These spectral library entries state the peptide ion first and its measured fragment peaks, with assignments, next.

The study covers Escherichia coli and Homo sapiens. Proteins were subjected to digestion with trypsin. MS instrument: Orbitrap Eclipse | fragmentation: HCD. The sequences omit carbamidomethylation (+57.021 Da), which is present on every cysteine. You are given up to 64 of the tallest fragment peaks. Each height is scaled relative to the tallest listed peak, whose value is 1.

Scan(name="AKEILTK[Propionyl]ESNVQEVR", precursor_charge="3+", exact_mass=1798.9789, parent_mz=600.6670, mz_values=[110.071, 120.081, 129.102, 136.076, 140.107, 147.113, 149.325, 149.334, 149.343, 149.353, 149.362, 149.370, 173.128, 175.119, 193.097, 200.139, 201.123, 202.082, 221.092, 223.108, 239.114, 251.103, 272.172, 274.187, 286.176, 314.171, 342.130, 343.133, 365.217, 384.156, 399.224, 403.230, 414.169, 415.219, 442.267, 462.268, 531.289, 555.351, 595.791, 630.358, 632.372, 656.398, 673.425, 692.844, 695.421, 729.426, 740.406, 744.400, 751.436, 766.379, 794.876, 814.406, 816.457, 831.432, 840.521, 844.412, 887.471, 898.503, 943.449, 960.476, 962.566, 979.520, 999.550, 1000.558], intensity_values=[0.12, 0.16, 0.48, 0.67, 0.40, 0.14, 0.09, 0.18, 0.38, 0.28, 0.18, 0.09, 0.22, 0.30, 0.30, 0.12, 0.16, 0.10, 0.16, 0.10, 0.08, 0.14, 0.21, 0.21, 0.14, 0.08, 0.11, 0.14, 0.33, 0.13, 0.08, 0.19, 0.16, 0.08, 0.11, 0.13, 0.60, 0.17, 0.09, 0.26, 0.16, 0.09, 0.10, 0.14, 0.08, 1.00, 0.13, 0.23, 0.10, 0.14, 0.18, 0.10, 0.44, 0.42, 0.09, 0.08, 0.17, 0.14, 0.13, 0.29, 0.20, 0.25, 0.13, 0.16], annotation=["", "", "", "", "", "", "", "", "", "", "", "", "", "y1", "", "b2", "", "", "", "", "", "", "", "y2", "", "", "", "", "", "", "", "y3", "", "int TK[Propionyl]E", "b4", "", "y4", "b5", "", "y5", "", "b6", "", "", "", "", "", "y6", "", "", "", "y7-NH3", "", "y7", "b7", "", "", "", "y8-NH3", "y8", "", "", "", ""])
Confidence: 90%